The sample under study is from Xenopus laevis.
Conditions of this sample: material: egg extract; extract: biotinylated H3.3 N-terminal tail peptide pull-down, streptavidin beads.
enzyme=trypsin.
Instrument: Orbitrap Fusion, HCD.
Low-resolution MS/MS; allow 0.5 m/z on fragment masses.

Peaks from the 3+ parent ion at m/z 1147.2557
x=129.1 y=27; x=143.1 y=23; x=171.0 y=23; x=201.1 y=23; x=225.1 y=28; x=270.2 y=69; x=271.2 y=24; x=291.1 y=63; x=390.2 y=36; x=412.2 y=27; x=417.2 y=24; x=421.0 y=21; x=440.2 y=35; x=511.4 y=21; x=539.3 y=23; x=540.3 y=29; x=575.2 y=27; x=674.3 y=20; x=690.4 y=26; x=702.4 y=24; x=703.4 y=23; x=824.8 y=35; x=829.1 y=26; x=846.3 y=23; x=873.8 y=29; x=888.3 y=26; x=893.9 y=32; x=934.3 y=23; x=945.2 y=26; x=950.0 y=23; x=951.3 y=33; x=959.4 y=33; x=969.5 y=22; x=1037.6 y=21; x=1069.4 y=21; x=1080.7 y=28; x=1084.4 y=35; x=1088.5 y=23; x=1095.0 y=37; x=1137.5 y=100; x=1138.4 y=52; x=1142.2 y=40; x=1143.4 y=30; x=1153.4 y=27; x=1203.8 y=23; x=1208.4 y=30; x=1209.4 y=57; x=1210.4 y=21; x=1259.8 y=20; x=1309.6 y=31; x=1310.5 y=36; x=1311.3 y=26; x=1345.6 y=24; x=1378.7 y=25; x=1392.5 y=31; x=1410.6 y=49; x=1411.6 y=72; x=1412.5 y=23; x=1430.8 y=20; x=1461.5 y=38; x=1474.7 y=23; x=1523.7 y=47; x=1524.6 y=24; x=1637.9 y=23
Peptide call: GLVLGVYEKEKEEESLILTTAGENFDNAVSGK
Assignment confidence: 99%
Monoisotopic mass: 3438.7406 Da | Precursor mass error: +1.4 ppm | Explained intensity: 47% | Bonds covered: 19 of 31 | Source protein: Cytosol aminopeptidase (lap3.L, A0A974I2Y8) | Location: 34-65 | Order not shown by the fragments: G1-L2, L4-G5, E8-E10, K11-E12, E14-S15, G22-E23, N24-F25, N27-A28, S30-K32
Ions assigned:
1137.5: y11
270.2: b3
291.1: y3
1138.4: y11+i
1410.6: y14
1523.7: y15
390.2: y4
440.2: b5
951.3: y9
959.4: b17²⁺ or b9
1309.6: y13
1208.4: y12
575.2: y6
129.1: y1-H2O
412.2: a5
690.4: y7
1524.6: y15+i
702.4: b7
1345.6: b12
539.3: b6
846.3: b15²⁺
171.0: b2
1088.5: b10
934.3: y9-NH3
950.0: b17-H2O²⁺ or b26-H2O³⁺
1474.7: b13
143.1: a2